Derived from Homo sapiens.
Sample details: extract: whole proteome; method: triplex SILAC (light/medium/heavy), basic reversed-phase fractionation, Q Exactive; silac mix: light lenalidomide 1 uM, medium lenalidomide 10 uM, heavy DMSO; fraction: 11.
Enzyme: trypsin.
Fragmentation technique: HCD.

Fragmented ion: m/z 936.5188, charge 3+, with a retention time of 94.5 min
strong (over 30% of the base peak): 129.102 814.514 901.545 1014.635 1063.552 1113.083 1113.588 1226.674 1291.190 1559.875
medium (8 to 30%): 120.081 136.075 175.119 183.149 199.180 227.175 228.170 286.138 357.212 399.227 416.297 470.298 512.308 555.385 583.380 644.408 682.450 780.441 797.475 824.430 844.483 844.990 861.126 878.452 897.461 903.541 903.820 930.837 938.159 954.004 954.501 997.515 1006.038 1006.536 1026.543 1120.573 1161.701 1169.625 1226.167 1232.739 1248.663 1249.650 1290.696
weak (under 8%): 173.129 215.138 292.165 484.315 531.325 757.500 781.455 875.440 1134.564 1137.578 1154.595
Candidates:
  VKELLVDC[+57.0215]YKPTEAFISGLLDKIR | high
Modified residues: carbamidomethylation on C8
Chemical formula: C128H211N31O37S
Calculated monoisotopic mass: 2806.5303 Da
Mass error: +1.5 ppm
Backbone bonds with an ion: 18 of 23
Species: Homo sapiens
Precursor neutral mass: 2806.535 Da
Marked peaks: 901.545 [y8], 1113.588 [y19²⁺ M+1], 1291.190 [y22²⁺ M+1], 1063.552 [y18²⁺], 1113.083 [y19²⁺], 1559.875 [y14], 1014.635 [y9], 814.514 [y7], 1226.674 [y21²⁺ M+1], 682.450 [b6], 583.380 [b5], 1290.696 [y22²⁺], 228.170 [b2], 416.297 [y3], 1169.625 [y20²⁺], 357.212 [b3], 780.441 [y14²⁺], 120.081 [immonium F], 1006.536 [y17²⁺ M+1], 1161.701 [y10], 136.075 [immonium Y], 470.298 [b4], 1226.167 [y21²⁺], 644.408 [y5], 1006.038 [y17²⁺], 897.461 [b15²⁺], 954.501 [b16²⁺ M+1], 930.837 [p-NH3³⁺], 797.475 [b7], 1248.663 [b10], 175.119 [y1], 1232.739 [y11], 1120.573 [b9], 844.990 [y15²⁺ M+1], 954.004 [b16²⁺], 227.175 [internal-LL], 997.515 [b17²⁺], 844.483 [y15²⁺], 199.180 [internal-LL-CO], 555.385 [a5], 484.315 [internal-KELL], 292.165 [internal-YK], 757.500 [y6], 531.325 [y4]